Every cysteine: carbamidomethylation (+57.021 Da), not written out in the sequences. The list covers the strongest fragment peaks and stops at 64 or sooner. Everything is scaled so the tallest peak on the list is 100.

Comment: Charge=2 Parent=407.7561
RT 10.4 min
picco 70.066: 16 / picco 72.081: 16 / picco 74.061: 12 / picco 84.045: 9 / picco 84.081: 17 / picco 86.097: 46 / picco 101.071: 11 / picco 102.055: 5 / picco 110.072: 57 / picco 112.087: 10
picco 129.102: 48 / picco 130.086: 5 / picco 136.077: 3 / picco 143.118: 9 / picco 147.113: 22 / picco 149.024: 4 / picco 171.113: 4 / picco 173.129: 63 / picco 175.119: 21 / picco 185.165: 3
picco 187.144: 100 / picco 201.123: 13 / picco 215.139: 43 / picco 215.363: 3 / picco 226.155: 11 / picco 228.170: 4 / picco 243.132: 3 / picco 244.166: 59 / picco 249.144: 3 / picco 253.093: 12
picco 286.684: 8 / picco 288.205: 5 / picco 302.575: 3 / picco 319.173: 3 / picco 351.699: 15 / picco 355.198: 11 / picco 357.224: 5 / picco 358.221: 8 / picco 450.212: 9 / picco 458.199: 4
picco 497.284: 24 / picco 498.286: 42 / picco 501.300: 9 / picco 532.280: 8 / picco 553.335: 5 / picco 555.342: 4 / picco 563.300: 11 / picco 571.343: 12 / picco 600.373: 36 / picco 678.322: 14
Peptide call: TK[Methyl]LVDPK (prob. 55%); TKIVD[Methyl]PK (prob. 25%)
Interpreted peaks for the first candidate: 70.066 -> imm(P), 72.081 -> imm(V), 74.061 -> a1, 84.081 -> imm(K-NH3), 86.097 -> imm(L/I), 129.102 -> y1-H2O, 130.086 -> y1-NH3, 147.113 -> y1, 226.155 -> b2-H2O, 244.166 -> b2, 357.224 -> y6(2+), 553.335 -> b5-H2O, 571.343 -> b5

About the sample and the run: Proteins were cut into peptides with trypsin. Note that the instrument was Q Exactive HF.